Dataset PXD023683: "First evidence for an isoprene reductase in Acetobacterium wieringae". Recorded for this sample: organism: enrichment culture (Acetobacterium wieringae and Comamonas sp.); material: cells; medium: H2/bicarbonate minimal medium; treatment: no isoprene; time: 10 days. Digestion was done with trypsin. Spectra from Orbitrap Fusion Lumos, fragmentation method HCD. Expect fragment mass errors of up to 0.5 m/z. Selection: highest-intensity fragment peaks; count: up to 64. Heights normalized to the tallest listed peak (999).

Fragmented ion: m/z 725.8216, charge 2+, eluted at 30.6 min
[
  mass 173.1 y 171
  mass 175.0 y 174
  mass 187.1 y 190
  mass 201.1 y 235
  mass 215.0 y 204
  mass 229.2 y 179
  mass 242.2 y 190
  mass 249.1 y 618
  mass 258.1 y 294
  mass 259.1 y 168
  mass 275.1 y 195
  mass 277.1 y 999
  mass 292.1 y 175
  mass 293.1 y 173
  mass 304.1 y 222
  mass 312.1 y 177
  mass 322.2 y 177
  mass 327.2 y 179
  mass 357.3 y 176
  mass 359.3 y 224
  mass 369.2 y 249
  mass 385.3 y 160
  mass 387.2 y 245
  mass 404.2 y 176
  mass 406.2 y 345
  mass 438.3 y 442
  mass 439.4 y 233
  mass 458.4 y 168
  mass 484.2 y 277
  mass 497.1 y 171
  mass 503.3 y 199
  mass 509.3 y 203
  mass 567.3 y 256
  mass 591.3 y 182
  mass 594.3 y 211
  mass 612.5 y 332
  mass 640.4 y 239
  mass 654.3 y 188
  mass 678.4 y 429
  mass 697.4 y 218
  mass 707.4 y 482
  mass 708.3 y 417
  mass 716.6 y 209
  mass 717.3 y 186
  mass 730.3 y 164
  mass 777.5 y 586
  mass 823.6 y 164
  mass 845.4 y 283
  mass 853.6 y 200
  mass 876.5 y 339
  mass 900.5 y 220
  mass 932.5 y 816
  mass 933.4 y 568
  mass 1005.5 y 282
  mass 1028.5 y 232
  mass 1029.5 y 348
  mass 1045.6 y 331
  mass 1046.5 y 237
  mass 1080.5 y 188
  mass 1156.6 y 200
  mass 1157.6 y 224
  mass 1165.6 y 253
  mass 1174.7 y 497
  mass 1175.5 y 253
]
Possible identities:
1) FEELSDYEYQK 0.99
Formula: C66H91N13O24 | Mass error: -0.9 ppm | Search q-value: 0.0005 | Measured neutral mass: 1449.629 Da | Residues the ladder does not order: F1-E2, Q10-K11
Labelled peaks: y(2) = 275.1 | y(3) = 438.3 | y(4) = 567.3 | y(5) = 730.3 | y(6) = 845.4 | y(7) = 932.5 | y(8) = 1045.6 | y(9) = 1174.7 | b(2) = 277.1 | b(3) = 406.2 | a(2) = 249.1 | y(7) isotope = 933.4 | y(8) isotope = 1046.5 | y(9) isotope = 1175.5